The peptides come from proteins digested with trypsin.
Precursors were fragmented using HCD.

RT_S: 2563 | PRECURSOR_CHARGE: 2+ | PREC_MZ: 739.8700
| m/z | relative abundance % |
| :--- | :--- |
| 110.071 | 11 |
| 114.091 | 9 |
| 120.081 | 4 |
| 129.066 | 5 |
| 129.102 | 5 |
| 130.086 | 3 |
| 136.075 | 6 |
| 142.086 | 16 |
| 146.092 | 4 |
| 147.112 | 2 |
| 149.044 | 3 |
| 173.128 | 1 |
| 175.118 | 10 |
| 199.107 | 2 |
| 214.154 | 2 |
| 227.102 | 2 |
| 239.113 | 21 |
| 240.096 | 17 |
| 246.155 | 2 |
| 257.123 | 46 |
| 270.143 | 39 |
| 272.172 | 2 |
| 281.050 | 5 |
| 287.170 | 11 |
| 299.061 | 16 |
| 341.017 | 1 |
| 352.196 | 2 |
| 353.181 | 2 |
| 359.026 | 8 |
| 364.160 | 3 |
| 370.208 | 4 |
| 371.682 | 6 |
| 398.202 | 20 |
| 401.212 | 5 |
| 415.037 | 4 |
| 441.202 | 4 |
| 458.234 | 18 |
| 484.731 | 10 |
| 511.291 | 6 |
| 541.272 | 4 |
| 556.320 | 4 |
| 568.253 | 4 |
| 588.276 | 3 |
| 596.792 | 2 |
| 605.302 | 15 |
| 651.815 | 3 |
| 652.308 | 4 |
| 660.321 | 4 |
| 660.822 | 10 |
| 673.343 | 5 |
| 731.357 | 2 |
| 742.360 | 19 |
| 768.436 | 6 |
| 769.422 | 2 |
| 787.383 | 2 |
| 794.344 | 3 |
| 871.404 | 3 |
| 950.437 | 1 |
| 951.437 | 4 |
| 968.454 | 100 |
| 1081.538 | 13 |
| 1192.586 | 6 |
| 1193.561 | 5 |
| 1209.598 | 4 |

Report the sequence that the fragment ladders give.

Precursor at m/z 739.8700 and 2+, hence neutral mass 1477.725 Da.

In the y series, reading runs from the C-terminus and begins at water plus a proton (19.018):
y1 175.118: +156.100 = R
y3 401.212: +226.094 = maybe E + P; order not shown
y4 458.234: +57.022 = G
y5 605.302: +147.068 = F
y6 742.360: +137.058 = H
y7 871.404: +129.044 = E
y8 968.454: +97.050 = P
y9 1081.538: +113.084 = L/I
y10 1209.598: +128.060 = Q
From the end of the y ladder to the whole peptide (MH+): 269.13 = an unread stretch

b-ion series, N-terminus onward, starting at 1.007 (a proton):
b1 142.086: +141.079 = V with the terminal +42.01
b2 270.143: +128.057 = Q
b3 398.202: +128.059 = Q
b4 511.291: +113.089 = L/I

These singly charged ions give only part of the sequence: [+42.0106]-VQQLPEHFG<226.094>R. Read L as L or I.

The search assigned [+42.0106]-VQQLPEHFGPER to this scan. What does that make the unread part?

- PE: calculated 226.095, observed 226.094
Its calculated mass is 1477.731 Da, and the precursor gives 1477.725.

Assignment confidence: 99%
Annotation: 110.071 = imm. H | 114.091 = a1 | 120.081 = imm. F | 142.086 = b1 | 175.118 = y1 | 199.107 = internal-PE-CO | 227.102 = internal-PE | 257.123 = internal-QQ | 270.143 = b2 | 364.160 = internal-PEH | 370.208 = a3 | 371.682 = y6 2+ | 398.202 = b3 | 401.212 = y3 | 458.234 = y4 | 484.731 = y8 2+ | 511.291 = b4 | 541.272 = y9 2+ | 568.253 = internal-PEHFG | 588.276 = y5-NH3 | 596.792 = y10-NH3 2+ | 605.302 = y5 | 660.321 = y11-H2O 2+ | 660.822 = y11-NH3 2+ | 731.357 = prec-NH3 2+ | 742.360 = y6 | 871.404 = y7 | 950.437 = y8-H2O | 951.437 = y8-NH3 | 968.454 = y8 | 1081.538 = y9 | 1209.598 = y10